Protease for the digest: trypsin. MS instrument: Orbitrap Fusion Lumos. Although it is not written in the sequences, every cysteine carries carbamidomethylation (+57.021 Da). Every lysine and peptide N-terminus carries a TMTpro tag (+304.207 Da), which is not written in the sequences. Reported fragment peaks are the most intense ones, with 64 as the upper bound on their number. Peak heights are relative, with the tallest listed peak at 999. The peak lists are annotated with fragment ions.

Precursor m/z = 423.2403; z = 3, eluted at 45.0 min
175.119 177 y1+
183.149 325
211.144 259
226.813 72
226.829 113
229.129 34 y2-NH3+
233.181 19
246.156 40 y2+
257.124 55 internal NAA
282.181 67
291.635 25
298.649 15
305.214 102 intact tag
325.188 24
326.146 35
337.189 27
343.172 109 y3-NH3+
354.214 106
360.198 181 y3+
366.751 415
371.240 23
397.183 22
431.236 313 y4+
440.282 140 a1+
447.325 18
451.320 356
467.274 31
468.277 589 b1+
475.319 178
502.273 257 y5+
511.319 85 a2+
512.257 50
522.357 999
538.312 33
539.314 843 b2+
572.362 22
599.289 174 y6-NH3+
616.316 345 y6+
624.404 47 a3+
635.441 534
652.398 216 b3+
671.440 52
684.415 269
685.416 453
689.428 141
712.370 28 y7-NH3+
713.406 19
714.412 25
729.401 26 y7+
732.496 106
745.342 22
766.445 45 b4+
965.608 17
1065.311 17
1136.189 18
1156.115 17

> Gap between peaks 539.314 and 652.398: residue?
Here the gap is 113.084, a match for leucine or isoleucine (L/I) with its residue mass of 113.084.

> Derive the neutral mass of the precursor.
Applying (m/z − 1.00728) × 3 yields 1266.699 Da.

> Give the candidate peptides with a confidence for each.
YALNAANAR (near certain, 99%)